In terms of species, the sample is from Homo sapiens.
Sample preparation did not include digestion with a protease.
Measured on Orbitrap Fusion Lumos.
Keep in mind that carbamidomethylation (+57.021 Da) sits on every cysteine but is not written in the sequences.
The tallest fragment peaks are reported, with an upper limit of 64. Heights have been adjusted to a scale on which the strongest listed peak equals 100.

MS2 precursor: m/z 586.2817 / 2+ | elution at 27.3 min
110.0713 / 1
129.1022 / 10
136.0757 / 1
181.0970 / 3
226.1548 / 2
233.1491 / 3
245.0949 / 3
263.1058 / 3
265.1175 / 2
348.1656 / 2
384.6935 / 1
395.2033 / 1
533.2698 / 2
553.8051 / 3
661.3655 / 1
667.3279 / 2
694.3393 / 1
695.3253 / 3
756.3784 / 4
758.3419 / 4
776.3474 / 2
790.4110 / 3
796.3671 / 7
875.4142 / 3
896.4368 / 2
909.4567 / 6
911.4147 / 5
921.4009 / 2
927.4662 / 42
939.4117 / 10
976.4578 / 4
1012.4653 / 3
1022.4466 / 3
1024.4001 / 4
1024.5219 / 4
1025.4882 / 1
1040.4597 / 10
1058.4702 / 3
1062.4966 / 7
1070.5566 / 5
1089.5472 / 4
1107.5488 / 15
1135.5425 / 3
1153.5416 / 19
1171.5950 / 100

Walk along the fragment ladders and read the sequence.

The precursor sits at m/z 586.2817 with charge 2+, so the neutral mass is 1170.549 Da.

The y-ion series, read from the C-terminus, with a start of 19.018 (water plus a proton):
y2 233.1491: +214.1313 = a gap (could be L/I + T, in either order)
y4 533.2698: +300.1207 = a gap (could be H + Y, or N + W, in either order)
y5 661.3655: +128.0957 = K
y6 790.4110: +129.0455 = E
y7 927.4662: +137.0552 = H
y8 1024.5219: +97.0557 = P
The whole peptide (MH+) lies 147.03 above the last y ion, matching M(+15.99)

Beginning at a proton (1.007), read the b ions from the N-terminus:
b2 245.0949: +244.0876 = a gap (could be D + E, or M(+15.99) + P, in either order)
b(n) 776.3474: +531.2525 = a stretch that the mass alone does not identify
b(n) 939.4117: +163.0643 = Y
b(n) 1040.4597: +101.0480 = T
From the final b ion to the whole peptide (MH+ minus water): 113.09 = L/I

The complement of y 533.2698 lies 137.05 from b 776.3474: H

Result: M(ox)PHEKHYTL, 1170.549 Da (calculated). Caveat: nothing in these steps tells L from I.

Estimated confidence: confident, 99%
Assigned peaks: 927.4662 y7 | 939.4117 b7 | 1040.4597 b8 | 909.4567 y7-H2O | 911.4147 a7 | 758.3419 b6-H2O | 1024.5219 y8 | 976.4578 b8-CH4SO | 233.1491 y2 | 875.4142 b7-CH4SO | 1022.4466 b8-H2O | 181.0970 b2-CH4SO | 1012.4653 a8 | 790.4110 y6 | 245.0949 b2 | 776.3474 b6 | 533.2698 y4 | 921.4009 b7-H2O | 395.2033 HEK internal | 136.0757 immonium Y | 661.3655 y5 | 110.0713 immonium H